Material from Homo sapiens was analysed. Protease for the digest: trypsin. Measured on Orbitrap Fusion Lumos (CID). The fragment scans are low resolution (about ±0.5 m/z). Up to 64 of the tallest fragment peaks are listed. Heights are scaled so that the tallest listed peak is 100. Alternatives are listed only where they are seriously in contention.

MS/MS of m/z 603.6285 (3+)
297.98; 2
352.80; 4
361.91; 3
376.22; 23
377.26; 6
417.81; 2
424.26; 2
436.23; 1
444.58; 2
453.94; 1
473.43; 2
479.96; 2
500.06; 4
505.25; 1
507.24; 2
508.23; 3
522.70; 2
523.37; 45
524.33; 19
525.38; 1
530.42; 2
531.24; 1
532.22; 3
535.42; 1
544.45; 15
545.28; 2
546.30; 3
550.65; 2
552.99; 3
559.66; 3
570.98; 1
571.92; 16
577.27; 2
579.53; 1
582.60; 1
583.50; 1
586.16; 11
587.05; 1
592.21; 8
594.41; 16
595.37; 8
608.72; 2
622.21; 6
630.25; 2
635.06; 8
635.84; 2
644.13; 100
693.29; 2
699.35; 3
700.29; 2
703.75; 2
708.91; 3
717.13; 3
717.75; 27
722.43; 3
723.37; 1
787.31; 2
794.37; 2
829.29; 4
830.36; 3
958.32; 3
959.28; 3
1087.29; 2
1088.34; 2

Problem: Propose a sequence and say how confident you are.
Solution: RPAEDMEEEQAFK[TMT6plex]
Confidence in the match: near certain, 99%

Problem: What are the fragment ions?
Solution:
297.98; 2 [?]
352.80; 4 [?]
361.91; 3 [y4(2+)]
376.22; 23 [y1]
377.26; 6 [y1 13C]
417.81; 2 [?]
424.26; 2 [?]
436.23; 1 [?]
444.58; 2 [?]
453.94; 1 [?]
473.43; 2 [?]
479.96; 2 [?]
500.06; 4 [?]
505.25; 1 [?]
507.24; 2 [?]
508.23; 3 [?]
522.70; 2 [?]
523.37; 45 [y2]
524.33; 19 [y2 13C]
525.38; 1 [?]
530.42; 2 [?]
531.24; 1 [?]
532.22; 3 [?]
535.42; 1 [?]
544.45; 15 [b9(2+)]
545.28; 2 [?]
546.30; 3 [y7-18(2+)]
550.65; 2 [?]
552.99; 3 [?]
559.66; 3 [?]
570.98; 1 [?]
571.92; 16 [?]
577.27; 2 [?]
579.53; 1 [?]
582.60; 1 [?]
583.50; 1 [?]
586.16; 11 [?]
587.05; 1 [?]
592.21; 8 [?]
594.41; 16 [y3]
595.37; 8 [y3 13C]
608.72; 2 [b10(2+)]
622.21; 6 [?]
630.25; 2 [?]
635.06; 8 [b11-18(2+) or b11-17(2+)]
635.84; 2 [?]
644.13; 100 [b11(2+)]
693.29; 2 [?]
699.35; 3 [?]
700.29; 2 [b6]
703.75; 2 [?]
708.91; 3 [?]
717.13; 3 [?]
717.75; 27 [b12(2+)]
722.43; 3 [y4]
723.37; 1 [y4 13C]
787.31; 2 [?]
794.37; 2 [?]
829.29; 4 [b7]
830.36; 3 [?]
958.32; 3 [b8]
959.28; 3 [?]
1087.29; 2 [?]
1088.34; 2 [?]

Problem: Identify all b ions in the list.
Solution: b6, b7, b8, b9, b10, b11 and b12.

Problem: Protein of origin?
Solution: Heterogeneous nuclear ribonucleoprotein K (HNRNPK, P61978), residues 22 to 34.

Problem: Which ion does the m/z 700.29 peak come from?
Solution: m/z 700.29 is due to b6, that is, the first 6 residues (RPAEDM), charge 1+.

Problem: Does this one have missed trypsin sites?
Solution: None were missed.